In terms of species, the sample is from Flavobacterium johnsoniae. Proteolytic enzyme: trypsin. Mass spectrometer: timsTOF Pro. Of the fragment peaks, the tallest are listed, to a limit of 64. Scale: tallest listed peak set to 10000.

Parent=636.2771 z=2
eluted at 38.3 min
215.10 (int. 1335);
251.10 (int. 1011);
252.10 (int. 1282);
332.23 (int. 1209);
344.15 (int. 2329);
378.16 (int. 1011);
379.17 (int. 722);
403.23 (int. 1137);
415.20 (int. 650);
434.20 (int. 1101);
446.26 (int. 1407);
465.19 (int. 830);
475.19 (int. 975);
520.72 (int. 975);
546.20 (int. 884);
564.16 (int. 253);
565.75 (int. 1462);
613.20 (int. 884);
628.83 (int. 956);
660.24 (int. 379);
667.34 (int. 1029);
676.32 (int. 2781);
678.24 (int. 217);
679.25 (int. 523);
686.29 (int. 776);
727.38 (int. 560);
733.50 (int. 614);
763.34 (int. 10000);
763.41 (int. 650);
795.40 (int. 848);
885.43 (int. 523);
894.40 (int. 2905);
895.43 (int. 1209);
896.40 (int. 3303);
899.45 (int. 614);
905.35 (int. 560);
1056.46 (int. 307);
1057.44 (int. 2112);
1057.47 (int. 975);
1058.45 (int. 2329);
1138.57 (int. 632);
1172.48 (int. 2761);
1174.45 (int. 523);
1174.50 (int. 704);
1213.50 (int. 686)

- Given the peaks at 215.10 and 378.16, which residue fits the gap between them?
  Measured gap 163.06 versus residue mass 163.06: a match to tyrosine (Y).

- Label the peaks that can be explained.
  y4 446.26; y6 676.32; y7 763.34; y8 894.40; y9 1057.44; y10 1172.48; b2 215.10; b3 378.16; y9-17(2+) 520.72; int DDL 344.15

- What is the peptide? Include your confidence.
  VDYMSDDDLAK (firm)

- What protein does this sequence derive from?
  Polysaccharide export protein (Fjoh_0353, A5FN31), residues 35 to 45.

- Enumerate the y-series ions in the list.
  y4, y6, y7, y8, y9 and y10.